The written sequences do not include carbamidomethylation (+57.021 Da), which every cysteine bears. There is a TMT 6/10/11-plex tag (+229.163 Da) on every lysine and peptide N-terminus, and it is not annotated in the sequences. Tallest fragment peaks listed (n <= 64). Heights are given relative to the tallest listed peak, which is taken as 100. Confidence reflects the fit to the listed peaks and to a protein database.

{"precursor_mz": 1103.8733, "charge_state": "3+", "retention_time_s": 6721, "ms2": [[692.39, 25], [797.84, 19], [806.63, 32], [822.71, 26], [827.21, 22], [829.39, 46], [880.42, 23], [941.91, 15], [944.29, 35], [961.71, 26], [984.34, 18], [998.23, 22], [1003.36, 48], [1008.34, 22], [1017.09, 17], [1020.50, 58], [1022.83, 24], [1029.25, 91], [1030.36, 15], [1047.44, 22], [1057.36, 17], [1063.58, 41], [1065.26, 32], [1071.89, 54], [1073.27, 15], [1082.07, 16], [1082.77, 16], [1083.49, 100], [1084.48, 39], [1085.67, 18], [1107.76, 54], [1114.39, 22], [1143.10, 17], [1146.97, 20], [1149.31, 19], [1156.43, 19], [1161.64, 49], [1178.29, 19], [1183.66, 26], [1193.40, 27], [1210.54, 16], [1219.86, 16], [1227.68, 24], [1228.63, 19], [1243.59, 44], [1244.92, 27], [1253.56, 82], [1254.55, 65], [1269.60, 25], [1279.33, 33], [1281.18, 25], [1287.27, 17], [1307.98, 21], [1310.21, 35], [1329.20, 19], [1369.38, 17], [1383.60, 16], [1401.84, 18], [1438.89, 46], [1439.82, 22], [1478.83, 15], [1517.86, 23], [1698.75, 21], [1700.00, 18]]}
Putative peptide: GFP[+15.9949]GPP[+15.9949]GPDGLP[+15.9949]GSMGPP[+15.9949]GTP[+15.9949]SVDHGFLVTR [30%] / other [70%]
Observed mass: 3308.598 Da
Annotated peaks:
b9	1083.49
y20²⁺	1029.25
b11	1253.56
b11 iso1	1254.55
y7	829.39
y29²⁺	1438.89
y11	1243.59
b9 iso1	1084.48
y8 or y18²⁺	944.29
y15²⁺	806.63
b23²⁺	1183.66
y6	692.39
b29²⁺	1517.86
b16	1698.75
b26-H2O²⁺	1329.20
y13-H2O	1383.60

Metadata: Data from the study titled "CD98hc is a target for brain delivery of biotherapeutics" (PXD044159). This sample is of Homo sapiens origin. Proteolysis was carried out with trypsin. Acquisition details: instrument Orbitrap Fusion, fragmentation CID. Fragments were measured at unit resolution, so match them within 0.5 m/z.